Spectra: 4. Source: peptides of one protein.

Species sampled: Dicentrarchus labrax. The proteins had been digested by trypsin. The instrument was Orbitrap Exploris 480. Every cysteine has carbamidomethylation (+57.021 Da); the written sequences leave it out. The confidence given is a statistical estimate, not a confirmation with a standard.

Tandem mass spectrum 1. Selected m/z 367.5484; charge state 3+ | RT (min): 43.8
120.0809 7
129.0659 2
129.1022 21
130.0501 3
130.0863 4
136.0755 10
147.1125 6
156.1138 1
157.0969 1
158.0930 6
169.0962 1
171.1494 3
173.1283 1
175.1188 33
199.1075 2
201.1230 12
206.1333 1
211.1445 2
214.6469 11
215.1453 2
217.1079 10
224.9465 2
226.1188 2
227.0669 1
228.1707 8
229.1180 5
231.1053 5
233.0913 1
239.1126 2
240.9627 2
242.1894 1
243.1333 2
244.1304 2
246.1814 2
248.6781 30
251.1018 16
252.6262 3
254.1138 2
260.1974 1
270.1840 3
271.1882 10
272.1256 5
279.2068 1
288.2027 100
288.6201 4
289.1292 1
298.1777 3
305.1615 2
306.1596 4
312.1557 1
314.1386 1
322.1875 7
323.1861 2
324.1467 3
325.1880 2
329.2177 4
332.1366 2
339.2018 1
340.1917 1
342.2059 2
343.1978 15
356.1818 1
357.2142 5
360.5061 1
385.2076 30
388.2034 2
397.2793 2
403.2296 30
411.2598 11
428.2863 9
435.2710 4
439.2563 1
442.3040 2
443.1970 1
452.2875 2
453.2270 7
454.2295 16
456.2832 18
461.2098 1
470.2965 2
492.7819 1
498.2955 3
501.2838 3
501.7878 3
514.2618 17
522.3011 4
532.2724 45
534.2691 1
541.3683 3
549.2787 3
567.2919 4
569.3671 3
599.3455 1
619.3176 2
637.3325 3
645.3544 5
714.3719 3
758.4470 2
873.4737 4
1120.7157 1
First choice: VKDILEDIR (confidence 0.99)
Annotation: 158.0930 [y1-NH3+]; 175.1188 [y1+]; 201.1230 [int DI-CO]; 211.1445 [b2-NH3+]; 228.1707 [b2+]; 229.1180 [int DI]; 243.1333 [int LE]; 244.1304 [int KD]; 288.2027 [y2+]; 323.1861 [y5++]; 325.1880 [b3-H2O+]; 343.1978 [b3+]; 357.2142 [int KDI]; 403.2296 [y3+]; 428.2863 [a4+]; 439.2563 [b4-NH3+]; 456.2832 [b4+]; 470.2965 [int KDIL]; 501.2838 [y8++]; 501.7878 [y8++ M+1]; 514.2618 [y4-H2O+]; 532.2724 [y4+]; 541.3683 [a5+]; 569.3671 [b5+]; 645.3544 [y5+]; 758.4470 [y6+]; 873.4737 [y7+]

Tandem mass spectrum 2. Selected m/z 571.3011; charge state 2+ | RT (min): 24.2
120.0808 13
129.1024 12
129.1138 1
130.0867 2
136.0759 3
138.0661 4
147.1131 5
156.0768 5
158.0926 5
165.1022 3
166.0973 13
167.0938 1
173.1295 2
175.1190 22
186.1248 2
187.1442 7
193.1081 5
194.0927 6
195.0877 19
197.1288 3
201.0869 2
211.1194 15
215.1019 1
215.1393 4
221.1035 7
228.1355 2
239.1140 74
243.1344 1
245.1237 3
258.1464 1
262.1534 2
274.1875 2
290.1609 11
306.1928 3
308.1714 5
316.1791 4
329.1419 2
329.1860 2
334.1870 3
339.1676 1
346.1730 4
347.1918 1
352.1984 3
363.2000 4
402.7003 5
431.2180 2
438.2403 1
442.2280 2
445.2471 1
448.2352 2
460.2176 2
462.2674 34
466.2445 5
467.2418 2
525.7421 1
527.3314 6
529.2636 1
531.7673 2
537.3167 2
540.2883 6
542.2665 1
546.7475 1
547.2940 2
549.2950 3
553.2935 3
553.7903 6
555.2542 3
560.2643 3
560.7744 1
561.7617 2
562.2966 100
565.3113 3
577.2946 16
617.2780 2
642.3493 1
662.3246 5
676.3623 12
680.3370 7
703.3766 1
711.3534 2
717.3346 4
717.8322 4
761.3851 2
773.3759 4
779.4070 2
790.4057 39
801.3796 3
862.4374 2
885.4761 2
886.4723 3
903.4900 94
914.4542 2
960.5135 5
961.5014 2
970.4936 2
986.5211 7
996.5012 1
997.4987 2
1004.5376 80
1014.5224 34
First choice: HTLNVDVTSR (confidence 0.99)
Annotation: 129.1138 [imm R]; 158.0926 [y1-NH3+]; 175.1190 [y1+]; 187.1442 [int TL-CO]; 197.1288 [int TL-H2O]; 211.1194 [a2+]; 215.1019 [int VD]; 215.1393 [int TL]; 221.1035 [b2-H2O+]; 228.1355 [int LN]; 239.1140 [b2+]; 245.1237 [y2-NH3+]; 262.1534 [y2+]; 334.1870 [b3-H2O+]; 346.1730 [y3-NH3+]; 352.1984 [b3+]; 363.2000 [y3+]; 442.2280 [int LNVD]; 448.2352 [b4-H2O+]; 462.2674 [y4+]; 466.2445 [b4+]; 537.3167 [a5+]; 547.2940 [b5-H2O+]; 560.2643 [y5-NH3+]; 562.2966 [parent-H2O++]; 565.3113 [b5+]; 577.2946 [y5+]; 662.3246 [b6-H2O+]; 676.3623 [y6+]; 680.3370 [b6+]; 773.3759 [y7-NH3+]; 779.4070 [b7+]; 790.4057 [y7+]; 862.4374 [b8-H2O+]; 885.4761 [y8-H2O+]; 886.4723 [y8-NH3+]; 903.4900 [y8+]; 986.5211 [y9-H2O+]; 1004.5376 [y9+]

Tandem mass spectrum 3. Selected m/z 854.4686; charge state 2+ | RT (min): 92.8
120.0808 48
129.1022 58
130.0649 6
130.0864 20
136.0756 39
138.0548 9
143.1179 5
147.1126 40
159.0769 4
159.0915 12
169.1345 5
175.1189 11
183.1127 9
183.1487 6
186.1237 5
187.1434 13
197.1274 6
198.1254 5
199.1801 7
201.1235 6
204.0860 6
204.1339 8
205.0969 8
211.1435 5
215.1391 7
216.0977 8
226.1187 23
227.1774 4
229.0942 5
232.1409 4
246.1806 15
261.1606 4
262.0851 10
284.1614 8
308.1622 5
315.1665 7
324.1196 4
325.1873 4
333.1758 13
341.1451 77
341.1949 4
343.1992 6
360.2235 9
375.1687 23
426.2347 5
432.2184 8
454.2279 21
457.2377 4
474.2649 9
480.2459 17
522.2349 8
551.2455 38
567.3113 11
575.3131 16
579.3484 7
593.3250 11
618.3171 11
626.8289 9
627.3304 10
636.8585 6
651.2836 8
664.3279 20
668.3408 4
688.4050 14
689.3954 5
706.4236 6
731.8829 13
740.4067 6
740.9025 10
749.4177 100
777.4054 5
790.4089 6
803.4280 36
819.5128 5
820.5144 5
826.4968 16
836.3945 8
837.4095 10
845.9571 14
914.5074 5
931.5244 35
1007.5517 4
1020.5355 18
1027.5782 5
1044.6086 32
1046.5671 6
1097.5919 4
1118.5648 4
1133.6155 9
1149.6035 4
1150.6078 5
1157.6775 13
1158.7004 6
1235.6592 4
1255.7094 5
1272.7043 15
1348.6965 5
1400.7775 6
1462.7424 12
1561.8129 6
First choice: [Gln->pyro-Glu]-QVPQDLLKDITNNVK (confidence 0.99)
Annotation: 129.1022 [y1-H2O+]; 130.0864 [y1-NH3+]; 147.1126 [y1+]; 169.1345 [int VP-CO]; 183.1127 [a2+]; 187.1434 [int IT-CO]; 197.1274 [int VP]; 198.1254 [int PQ-CO]; 215.1391 [int IT]; 216.0977 [int TN]; 226.1187 [int PQ]; 229.0942 [int NN]; 246.1806 [y2+]; 308.1622 [b3+]; 325.1873 [int VPQ]; 341.1451 [int PQD]; 343.1992 [y3-NH3+]; 360.2235 [y3+]; 454.2279 [int PQDL]; 457.2377 [y4-NH3+]; 474.2649 [y4+]; 551.2455 [b5+]; 567.3113 [b10++]; 575.3131 [y5+]; 579.3484 [y10++]; 636.8585 [y11++]; 664.3279 [b6+]; 688.4050 [y6+]; 731.8829 [b13++]; 740.4067 [y13-H2O++]; 740.9025 [y13-NH3++]; 749.4177 [y13++]; 777.4054 [b7+]; 803.4280 [y7+]; 845.9571 [parent-NH3++]; 914.5074 [y8-NH3+]; 931.5244 [y8+]; 1020.5355 [b9+]; 1027.5782 [y9-NH3+]; 1044.6086 [y9+]; 1133.6155 [b10+]; 1157.6775 [y10+]; 1255.7094 [y11-NH3+]; 1272.7043 [y11+]; 1348.6965 [b12+]; 1400.7775 [y12+]; 1462.7424 [b13+]; 1561.8129 [b14+]

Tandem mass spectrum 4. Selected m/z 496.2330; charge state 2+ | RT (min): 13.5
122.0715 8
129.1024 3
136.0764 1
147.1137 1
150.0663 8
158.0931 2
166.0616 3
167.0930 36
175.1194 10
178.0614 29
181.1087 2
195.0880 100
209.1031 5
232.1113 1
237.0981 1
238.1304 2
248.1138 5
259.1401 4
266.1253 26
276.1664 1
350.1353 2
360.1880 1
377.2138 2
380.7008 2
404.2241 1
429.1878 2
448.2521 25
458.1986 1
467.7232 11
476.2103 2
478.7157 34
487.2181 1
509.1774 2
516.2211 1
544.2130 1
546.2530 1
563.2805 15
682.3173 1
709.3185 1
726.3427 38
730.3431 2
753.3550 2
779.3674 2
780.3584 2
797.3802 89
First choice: GHAYDATTR (confidence 0.99)
Annotation: 136.0764 [imm Y]; 158.0931 [y1-NH3+]; 167.0930 [a2+]; 175.1194 [y1+]; 181.1087 [int HA-CO]; 195.0880 [b2+]; 209.1031 [int HA]; 238.1304 [a3+]; 248.1138 [b3-H2O+]; 259.1401 [y2-NH3+]; 266.1253 [b3+]; 276.1664 [y2+]; 350.1353 [int AYD]; 360.1880 [y3-NH3+]; 377.2138 [y3+]; 429.1878 [b4+]; 448.2521 [y4+]; 467.7232 [y8++]; 516.2211 [a5+]; 544.2130 [b5+]; 546.2530 [y5-NH3+]; 563.2805 [y5+]; 709.3185 [y6-NH3+]; 726.3427 [y6+]; 779.3674 [y7-H2O+]; 780.3584 [y7-NH3+]; 797.3802 [y7+]

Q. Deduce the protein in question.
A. Apolipoprotein Ba (apoba, A0A8C4DSJ0).